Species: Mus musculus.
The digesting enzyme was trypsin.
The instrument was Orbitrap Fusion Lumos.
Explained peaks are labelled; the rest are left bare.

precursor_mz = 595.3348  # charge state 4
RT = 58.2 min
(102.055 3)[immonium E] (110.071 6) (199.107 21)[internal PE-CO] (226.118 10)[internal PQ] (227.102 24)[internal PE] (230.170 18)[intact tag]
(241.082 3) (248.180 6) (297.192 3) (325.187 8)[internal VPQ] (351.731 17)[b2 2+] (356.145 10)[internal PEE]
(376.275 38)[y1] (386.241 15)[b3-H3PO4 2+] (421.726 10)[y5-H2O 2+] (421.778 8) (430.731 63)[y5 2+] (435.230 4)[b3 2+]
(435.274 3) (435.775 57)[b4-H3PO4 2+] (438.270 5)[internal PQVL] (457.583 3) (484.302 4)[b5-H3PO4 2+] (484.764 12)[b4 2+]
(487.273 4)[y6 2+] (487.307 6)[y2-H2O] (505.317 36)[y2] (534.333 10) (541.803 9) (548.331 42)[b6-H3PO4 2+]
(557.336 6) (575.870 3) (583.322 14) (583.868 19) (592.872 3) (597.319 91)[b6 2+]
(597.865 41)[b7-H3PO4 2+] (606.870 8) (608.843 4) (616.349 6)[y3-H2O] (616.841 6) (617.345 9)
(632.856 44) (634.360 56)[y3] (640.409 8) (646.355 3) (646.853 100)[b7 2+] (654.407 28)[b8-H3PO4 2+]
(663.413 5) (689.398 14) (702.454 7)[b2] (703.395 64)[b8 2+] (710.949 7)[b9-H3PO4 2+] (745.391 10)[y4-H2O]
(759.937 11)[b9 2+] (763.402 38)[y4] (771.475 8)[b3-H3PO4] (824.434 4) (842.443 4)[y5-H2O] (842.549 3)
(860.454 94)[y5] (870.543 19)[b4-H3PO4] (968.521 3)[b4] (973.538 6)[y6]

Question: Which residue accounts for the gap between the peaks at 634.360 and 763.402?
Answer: The peaks are 129.042 apart, matching glutamate (E) with residue mass 129.043.

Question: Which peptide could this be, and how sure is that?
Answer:
1. (tmt)-K(tmt)DS(ph)VPQVLLPEEEK(tmt)	almost certain

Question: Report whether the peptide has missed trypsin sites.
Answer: 1: after K1.

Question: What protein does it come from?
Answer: Rho guanine nucleotide exchange factor 6 (Arhgef6, Q8K4I3), residues 677 to 690.

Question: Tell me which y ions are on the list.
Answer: y1, y2, y3, y4, y5 and y6.

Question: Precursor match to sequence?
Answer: The calculated m/z equals 595.3351; accordingly, the error equals -0.6 ppm.